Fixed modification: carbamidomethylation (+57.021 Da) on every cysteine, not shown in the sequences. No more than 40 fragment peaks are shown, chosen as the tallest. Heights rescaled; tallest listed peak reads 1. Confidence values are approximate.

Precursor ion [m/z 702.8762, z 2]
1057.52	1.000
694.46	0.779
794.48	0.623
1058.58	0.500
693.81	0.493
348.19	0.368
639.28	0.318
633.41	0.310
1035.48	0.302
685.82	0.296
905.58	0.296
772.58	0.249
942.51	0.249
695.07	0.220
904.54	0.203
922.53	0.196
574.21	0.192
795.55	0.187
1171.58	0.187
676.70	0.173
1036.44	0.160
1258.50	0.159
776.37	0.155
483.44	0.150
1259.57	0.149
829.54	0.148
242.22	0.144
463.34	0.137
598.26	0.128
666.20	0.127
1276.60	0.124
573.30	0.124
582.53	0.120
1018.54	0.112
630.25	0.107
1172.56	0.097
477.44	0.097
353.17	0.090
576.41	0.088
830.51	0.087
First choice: unknown
Observed mass: 1403.738 Da

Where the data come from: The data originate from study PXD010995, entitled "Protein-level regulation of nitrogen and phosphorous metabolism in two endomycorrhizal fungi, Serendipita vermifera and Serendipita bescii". Taxonomy: Serendipita vermifera MAFF 305830. Sample conditions: method: 2D LC-MS/MS, LTQ Orbitrap. For digestion, trypsin was used. Low-resolution MS/MS; allow 0.5 m/z on fragment masses.